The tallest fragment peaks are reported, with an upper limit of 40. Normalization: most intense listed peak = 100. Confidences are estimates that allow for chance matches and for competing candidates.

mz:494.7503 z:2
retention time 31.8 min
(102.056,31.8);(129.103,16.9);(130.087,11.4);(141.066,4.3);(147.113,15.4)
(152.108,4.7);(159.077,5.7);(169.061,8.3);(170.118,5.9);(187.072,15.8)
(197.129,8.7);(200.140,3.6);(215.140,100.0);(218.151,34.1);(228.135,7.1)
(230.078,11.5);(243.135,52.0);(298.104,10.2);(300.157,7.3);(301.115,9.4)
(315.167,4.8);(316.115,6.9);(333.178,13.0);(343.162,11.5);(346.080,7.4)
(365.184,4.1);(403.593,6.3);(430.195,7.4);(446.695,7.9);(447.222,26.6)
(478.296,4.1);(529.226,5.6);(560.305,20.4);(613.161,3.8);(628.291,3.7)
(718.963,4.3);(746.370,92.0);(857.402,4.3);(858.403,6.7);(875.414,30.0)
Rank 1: LEGEINDAK (0.99)
Modifications: none
Chemical formula: C41H69N11O17
Calculated mass: 987.4873 Da
Error: -1.3 ppm
Cleavages seen: 8 of 8
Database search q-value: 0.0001
Observed mass: 987.486 Da
Residues the ladder does not order: none
Fragment annotation:
y1 147.113
y2 218.151
y3 333.178
y4 447.222
y5 560.305
y7 746.370
y8 875.414
b2 243.135
b3 300.157
y1-H2O 129.103
y1-NH3 130.087
y2-H2O 200.140
y3-H2O 315.167
y4-NH3 430.195
y8-H2O 857.402
a2 215.140
int EG-CO 159.077
int EG-H2O 169.061
int EG 187.072
int IN 228.135
int ND 230.078
int EGE-H2O 298.104
int NDA 301.115
int EGE 316.115
int IND 343.162
imm. E 102.056

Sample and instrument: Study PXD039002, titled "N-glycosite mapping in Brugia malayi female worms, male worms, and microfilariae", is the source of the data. Taxonomy: Brugia malayi. The sample: material: whole worms; time: adult male; treatment: PNGase F deglycosylation in 18O water; extract: total tryptic peptides (no enrichment). For digestion, trypsin was used. The instrument was Q Exactive.